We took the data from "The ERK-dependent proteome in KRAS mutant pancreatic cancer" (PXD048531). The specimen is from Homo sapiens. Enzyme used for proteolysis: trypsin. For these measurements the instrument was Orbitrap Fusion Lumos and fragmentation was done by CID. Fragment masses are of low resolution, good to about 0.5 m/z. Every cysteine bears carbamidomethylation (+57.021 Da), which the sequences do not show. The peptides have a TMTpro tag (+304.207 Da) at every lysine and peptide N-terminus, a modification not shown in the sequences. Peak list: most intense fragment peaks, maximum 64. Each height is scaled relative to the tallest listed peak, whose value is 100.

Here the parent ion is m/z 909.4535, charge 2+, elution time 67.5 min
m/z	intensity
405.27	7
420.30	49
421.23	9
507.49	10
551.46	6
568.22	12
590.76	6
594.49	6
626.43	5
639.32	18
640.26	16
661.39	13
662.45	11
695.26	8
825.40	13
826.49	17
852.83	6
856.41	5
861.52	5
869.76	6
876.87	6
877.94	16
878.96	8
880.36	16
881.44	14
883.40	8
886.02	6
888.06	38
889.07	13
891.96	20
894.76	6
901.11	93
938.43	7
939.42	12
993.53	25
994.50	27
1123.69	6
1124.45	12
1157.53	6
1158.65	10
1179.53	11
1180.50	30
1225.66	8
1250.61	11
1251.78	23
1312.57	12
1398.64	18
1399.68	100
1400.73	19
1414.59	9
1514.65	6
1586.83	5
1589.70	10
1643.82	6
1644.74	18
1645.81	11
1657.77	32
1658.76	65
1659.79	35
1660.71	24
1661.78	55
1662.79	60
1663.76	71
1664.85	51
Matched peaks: 420.30 b1 | 993.53 b7 | 1398.64 y12 | 639.32 y5 | 880.36 b6 | 825.40 y6 | 568.22 y4 | 1250.61 b9 | 1179.53 b8 | 421.23 b1 isotope | 695.26 b4 | 405.27 y3 | 938.43 y7 | 1514.65 b11 | 594.49 b3 | 1123.69 y9 | 1643.82 b12
ID: DSSTGQLWAYTER
Assignment confidence: 99%
PTMs: only the fixed ones | Calculated mass: 1816.8916 Da | Intensity explained: 18% | Bond coverage: 10 of 12 | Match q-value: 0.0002 | Species: Homo sapiens